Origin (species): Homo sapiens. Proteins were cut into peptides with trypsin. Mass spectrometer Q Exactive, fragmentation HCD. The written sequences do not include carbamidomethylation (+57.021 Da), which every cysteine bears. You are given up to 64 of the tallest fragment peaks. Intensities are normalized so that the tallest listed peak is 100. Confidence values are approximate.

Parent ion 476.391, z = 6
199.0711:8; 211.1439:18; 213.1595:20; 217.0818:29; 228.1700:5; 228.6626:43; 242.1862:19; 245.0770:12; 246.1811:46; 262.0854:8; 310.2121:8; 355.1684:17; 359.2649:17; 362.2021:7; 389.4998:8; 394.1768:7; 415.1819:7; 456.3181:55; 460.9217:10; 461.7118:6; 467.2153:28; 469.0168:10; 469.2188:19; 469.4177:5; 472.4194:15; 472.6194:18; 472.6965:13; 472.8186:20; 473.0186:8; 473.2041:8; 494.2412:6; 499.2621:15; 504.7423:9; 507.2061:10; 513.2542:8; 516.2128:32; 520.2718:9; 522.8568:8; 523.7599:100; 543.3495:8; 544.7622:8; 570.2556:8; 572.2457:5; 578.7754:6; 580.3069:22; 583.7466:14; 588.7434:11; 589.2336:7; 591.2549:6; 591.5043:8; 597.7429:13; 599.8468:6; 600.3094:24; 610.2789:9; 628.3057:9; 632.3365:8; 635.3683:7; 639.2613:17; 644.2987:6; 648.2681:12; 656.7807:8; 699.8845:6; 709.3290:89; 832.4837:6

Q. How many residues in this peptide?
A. Residues: 24.

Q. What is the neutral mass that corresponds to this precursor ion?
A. 2852.302 Da = 6 × (m/z − 1.00728).

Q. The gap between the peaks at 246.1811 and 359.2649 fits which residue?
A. With a residue mass of 113.0841, leucine or isoleucine (L/I) matches the gap of 113.0838.

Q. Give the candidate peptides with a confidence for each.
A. DEYERHNSYTCEATHKTSTSPIVK 99%

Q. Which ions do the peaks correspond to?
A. y2 (246.18) | y3 (359.26) | y4 (456.32) | y4^2+ (228.66) | y5 (543.35) | y8 (832.48) | y11^2+ (599.85) | y12^2+ (635.37) | y13^2+ (699.88) | y14^3+ (520.27) | b2 (245.08) | b7^2+ (472.70) | b8^2+ (516.21) | b9^2+ (597.74) | b10^2+ (648.27) | y2-H2O (228.17) | b8-H2O^2+ (507.21) | b9-H2O^2+ (588.74) | b9-NH3^2+ (589.23) | b10-H2O^2+ (639.26) | a2 (217.08) | internal PIV (310.21)

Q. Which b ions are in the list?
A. b2, b7, b8, b9 and b10.